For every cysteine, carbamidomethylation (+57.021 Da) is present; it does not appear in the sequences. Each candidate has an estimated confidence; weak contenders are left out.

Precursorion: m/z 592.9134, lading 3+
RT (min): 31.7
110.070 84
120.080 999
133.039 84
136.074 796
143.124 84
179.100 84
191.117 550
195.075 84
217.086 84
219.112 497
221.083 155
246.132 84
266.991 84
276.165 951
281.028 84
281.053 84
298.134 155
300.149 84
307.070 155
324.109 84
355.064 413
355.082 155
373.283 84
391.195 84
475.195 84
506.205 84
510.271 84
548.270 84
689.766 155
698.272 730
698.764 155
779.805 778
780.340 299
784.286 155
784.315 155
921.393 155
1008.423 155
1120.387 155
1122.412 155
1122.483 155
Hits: {"FAYCLNSHDYDDTR": "secure, 99%"}
Formula: C76H105N21O27S
Explained intensity: 71%
Cleavages seen: 9 of 13
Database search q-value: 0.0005
Precursor neutral mass: 1775.718 Da
Residues whose order the peaks leave open: F1-A2, C4-L5, D9-Y10, T13-R14
Fragment annotation: 276.165 [y(2)] | 391.195 [y(3)] | 506.205 [y(4)] | 784.315 [y(6)] | 921.393 [y(7)] | 1008.423 [y(8)] | 1122.412 [y(9)] | 698.272 [y(11)^2] | 779.805 [y(12)^2] | 219.112 [b(2)] | 689.766 [y(11)-NH3^2] | 191.117 [a(2)] | 217.086 [int DT] | 475.195 [int CLNS] | 110.070 [immonium H] | 120.080 [immonium F] | 133.039 [immonium C(cam)] | 136.074 [immonium Y] | 698.764 [y(11)^2 iso1]

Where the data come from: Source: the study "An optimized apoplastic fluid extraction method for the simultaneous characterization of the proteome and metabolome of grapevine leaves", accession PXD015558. Source species: Vitis vinifera. Experimental condition: material: leaf apoplastic fluid; extract: apoplastic proteins, methanol/ammonium acetate precipitated, in-gel trypsin digest. Cleaved with trypsin. The mass spectrometer was TripleTOF 6600.